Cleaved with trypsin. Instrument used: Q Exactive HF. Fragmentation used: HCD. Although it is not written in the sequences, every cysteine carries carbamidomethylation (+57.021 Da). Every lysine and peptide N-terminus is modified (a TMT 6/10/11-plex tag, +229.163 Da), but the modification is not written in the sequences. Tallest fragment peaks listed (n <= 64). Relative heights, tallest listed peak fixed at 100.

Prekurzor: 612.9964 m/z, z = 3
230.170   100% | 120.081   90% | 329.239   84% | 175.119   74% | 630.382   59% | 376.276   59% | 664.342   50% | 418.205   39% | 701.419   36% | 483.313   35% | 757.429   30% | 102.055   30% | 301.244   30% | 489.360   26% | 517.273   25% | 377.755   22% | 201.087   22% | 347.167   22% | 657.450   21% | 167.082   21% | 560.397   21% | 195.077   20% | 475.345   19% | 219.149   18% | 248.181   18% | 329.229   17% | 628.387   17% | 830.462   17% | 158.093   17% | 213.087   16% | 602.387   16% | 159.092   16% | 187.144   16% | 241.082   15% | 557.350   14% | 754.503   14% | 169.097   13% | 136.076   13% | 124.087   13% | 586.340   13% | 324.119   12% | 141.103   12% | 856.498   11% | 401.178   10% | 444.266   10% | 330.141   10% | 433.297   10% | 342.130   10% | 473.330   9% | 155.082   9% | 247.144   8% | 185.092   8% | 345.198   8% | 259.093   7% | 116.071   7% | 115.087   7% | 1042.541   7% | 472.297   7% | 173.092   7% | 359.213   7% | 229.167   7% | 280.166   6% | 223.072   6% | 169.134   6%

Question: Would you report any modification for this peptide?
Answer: Negative.

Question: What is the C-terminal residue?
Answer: Arginine, symbol R.

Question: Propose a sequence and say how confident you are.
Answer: VPGFAEETIFVAGDR, 99%

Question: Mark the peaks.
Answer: {"tag ion": 230.170, "imm F": 120.081, "b1": 329.239, "y1": 175.119, "b4": 630.382, "y6": 664.342, "y4": 418.205, "b5": 701.419, "b3": 483.313, "imm E": 102.055, "a1": 301.244, "y5": 517.273, "AE internal": 201.087, "y3": 347.167, "FV-CO internal": 219.149, "b6": 830.462, "y1-NH3": 158.093, "a4": 602.387, "EE-H2O internal": 241.082, "y4-NH3": 401.178, "y3-NH3": 330.141, "PG internal": 155.082, "FV internal": 247.144, "EE internal": 259.093, "b8-H2O": 1042.541, "AE-CO internal": 173.092}

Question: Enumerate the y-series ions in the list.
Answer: y1, y3, y4, y5 and y6.

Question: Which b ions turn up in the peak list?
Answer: b1, b3, b4, b5 and b6.

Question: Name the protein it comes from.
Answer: Phospholipid/glycerol acyltransferase domain-containing protein (EHUX00137_LOCUS23146, A0A7S3SMW2), residues 216 to 230 (shared; other genes: 1).

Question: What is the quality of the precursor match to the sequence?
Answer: Referenced to the computed m/z of 612.9946, the error is +2.9 ppm.